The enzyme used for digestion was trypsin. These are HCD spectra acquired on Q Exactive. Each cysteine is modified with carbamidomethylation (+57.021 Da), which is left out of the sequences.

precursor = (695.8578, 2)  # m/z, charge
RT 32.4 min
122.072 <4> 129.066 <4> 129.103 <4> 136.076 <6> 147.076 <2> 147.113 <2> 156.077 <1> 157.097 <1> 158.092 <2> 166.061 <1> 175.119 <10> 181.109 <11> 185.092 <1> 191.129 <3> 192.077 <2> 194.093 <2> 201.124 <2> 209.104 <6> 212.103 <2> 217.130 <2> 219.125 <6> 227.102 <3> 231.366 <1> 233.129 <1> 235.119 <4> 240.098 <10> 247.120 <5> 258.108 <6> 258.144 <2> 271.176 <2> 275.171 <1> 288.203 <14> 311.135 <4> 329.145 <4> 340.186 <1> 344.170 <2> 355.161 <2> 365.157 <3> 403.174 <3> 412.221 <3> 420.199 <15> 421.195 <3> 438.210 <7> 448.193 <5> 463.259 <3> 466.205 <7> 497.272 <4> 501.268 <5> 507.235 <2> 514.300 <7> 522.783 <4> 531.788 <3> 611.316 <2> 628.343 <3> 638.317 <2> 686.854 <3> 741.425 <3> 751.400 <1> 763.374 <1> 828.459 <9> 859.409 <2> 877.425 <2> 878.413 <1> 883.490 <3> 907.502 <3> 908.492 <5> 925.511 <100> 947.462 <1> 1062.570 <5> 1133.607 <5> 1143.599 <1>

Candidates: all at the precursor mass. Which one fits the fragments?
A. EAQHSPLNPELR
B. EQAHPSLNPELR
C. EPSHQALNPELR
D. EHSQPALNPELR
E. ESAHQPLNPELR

Which one? B, EQAHPSLNPELR. Count of matched b and y ions: 13 for A, 16 for B, 8 for C, 7 for D and 7 for E.

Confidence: near certain
Interpreted peaks: 175.119 (y1 +R), 288.203 (y2 +L), 514.300 (y4 +PE), 628.343 (y5 +N), 741.425 (y6 +L), 828.459 (y7 +S), 925.511 (y8 +P), 463.259 (y8++), 1062.570 (y9 +H), 531.788 (y9++), 1133.607 (y10 +A), 258.108 (b2 +EQ), 329.145 (b3 +A), 466.205 (b4 +H), 763.374 (b7 +PSL), 877.425 (b8 +N), 158.092 (y1-NH3), 271.176 (y2-NH3), 497.272 (y4-NH3), 611.316 (y5-NH3), 907.502 (y8-H2O), 908.492 (y8-NH3), 522.783 (y9-H2O++), 240.098 (b2-H2O), 311.135 (b3-H2O), 448.193 (b4-H2O), 859.409 (b8-H2O), 438.210 (a4), 686.854 (precursor-H2O++), 157.097 (PS-CO internal), 181.109 (AH-CO internal), 185.092 (PS internal), 201.124 (SL internal), 209.104 (AH internal), 212.103 (NP internal), 227.102 (PE internal), 235.119 (HP internal), 340.186 (PEL internal), 412.221 (PSLN internal), 638.317 (PSLNPE internal)